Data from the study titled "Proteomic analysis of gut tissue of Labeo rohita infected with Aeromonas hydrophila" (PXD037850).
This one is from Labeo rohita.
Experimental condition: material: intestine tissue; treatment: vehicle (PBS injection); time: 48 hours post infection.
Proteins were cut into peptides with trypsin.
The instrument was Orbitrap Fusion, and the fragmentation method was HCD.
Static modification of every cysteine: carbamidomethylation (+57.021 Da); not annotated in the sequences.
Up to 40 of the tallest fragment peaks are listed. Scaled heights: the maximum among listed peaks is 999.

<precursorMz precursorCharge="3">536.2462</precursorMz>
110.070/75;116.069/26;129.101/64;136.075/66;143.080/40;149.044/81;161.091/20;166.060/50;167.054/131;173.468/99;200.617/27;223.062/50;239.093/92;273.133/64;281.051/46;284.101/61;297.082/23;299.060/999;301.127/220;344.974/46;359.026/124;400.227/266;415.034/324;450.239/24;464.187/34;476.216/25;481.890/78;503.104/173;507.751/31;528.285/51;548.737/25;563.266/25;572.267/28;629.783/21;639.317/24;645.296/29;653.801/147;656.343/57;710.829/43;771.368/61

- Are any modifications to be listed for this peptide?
  No modification to report.

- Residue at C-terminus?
  Arginine (R)

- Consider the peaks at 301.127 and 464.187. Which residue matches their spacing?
  The gap equals 163.060 and corresponds to tyrosine (Y), which has a residue mass of 163.063.

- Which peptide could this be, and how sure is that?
  * YHYEDKDGAQPAGR (confidence 0.99)

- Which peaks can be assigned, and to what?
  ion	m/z
immonium H	110.070
immonium Y	136.075
y(4)^2	200.617
a(2)	273.133
b(2)	301.127
y(4)	400.227
y(9)^2	450.239
b(3)	464.187
y(13)^3	481.890
y(10)^2	507.751
y(5)	528.285
y(11)-18^2	563.266
y(11)^2	572.267
y(7)-17	639.317
y(12)^2	653.801
y(7)	656.343
y(8)	771.368